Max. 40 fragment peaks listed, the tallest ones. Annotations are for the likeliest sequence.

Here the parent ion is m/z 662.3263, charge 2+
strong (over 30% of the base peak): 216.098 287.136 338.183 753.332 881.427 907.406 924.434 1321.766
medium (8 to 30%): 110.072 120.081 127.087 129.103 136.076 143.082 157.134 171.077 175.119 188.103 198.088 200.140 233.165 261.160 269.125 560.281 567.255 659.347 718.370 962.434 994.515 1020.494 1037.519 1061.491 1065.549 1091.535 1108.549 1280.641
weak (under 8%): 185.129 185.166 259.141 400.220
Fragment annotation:
136.08: Imm-Y
157.13: internal-AI-CO
175.12: y1
185.13: internal-AI
188.10: a2
198.09: b2-H2O
216.10: b2
259.14: a3
269.13: b3-H2O
287.14: b3
338.18: y2
400.22: b4
567.26: y4
753.33: y5
907.41: y6-NH3
924.43: y6
1020.49: y7-NH3
1037.52: y7
1091.54: y8-NH3
1108.55: y8
Candidate sequences:
1. NTAIK(+43.01)WNDYR (highly likely)
Modified residues: carbamylation on K5
Formula: C58H86N18O18
Calculated monoisotopic mass: 1322.6367 Da
Mass error: +1.0 ppm
Explained intensity: 56%
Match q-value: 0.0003
Order not shown by the fragments: N1-T2, N7-D8

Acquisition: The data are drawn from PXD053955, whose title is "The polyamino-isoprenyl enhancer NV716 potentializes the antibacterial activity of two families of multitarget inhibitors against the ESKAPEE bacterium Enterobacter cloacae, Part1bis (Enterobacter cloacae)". Taxonomy: Enterobacter cloacae. Conditions of this sample: strain: ATCC 23355; material: cell lysate; extract: streptavidin enrichment of click-labelled proteins. Peptides were produced with trypsin as the protease. MS used: Q Exactive Plus. Peaks come from MaxQuant's processed lists, in which most multiply charged fragments are given as 1+.